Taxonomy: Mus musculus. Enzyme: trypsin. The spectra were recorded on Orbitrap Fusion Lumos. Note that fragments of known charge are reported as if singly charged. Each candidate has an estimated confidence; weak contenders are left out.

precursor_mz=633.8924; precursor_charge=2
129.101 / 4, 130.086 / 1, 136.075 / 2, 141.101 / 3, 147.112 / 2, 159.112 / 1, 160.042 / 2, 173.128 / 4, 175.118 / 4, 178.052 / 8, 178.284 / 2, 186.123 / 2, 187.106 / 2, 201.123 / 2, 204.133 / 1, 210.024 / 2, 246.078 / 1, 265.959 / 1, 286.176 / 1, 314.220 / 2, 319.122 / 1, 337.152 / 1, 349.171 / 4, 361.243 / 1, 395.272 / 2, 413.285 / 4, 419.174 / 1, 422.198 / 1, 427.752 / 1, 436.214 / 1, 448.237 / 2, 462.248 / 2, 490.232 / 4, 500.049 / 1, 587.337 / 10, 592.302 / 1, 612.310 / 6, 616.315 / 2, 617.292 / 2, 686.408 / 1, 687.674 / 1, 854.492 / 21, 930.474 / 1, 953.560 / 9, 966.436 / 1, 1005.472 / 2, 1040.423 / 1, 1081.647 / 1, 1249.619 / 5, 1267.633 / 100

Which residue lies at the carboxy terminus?
K (lysine).

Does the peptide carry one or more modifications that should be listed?
Modified: yes (carbamidomethylation on the N-terminus).

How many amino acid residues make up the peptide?
11 residues long.

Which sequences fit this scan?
{"(cam)-KKVPAVPETLK": "high, 85%", "something else": "very low, 15%"}

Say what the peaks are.
y1-H2O at 129.10, y1-NH3 at 130.09, y1 at 147.11, b1 at 186.12, b2 at 314.22, y3 at 361.24, b3-H2O at 395.27, b3 at 413.29, y8(2+) at 427.75, y5 at 587.34, y6 at 686.41, y8 at 854.49, y9 at 953.56, y10 at 1081.65

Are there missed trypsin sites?
2: after K1 and K2.

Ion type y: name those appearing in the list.
y1, y3, y5, y6, y8, y9 and y10.

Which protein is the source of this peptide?
Large ribosomal subunit protein uL30 (Rpl7, P14148), residues 31 to 41.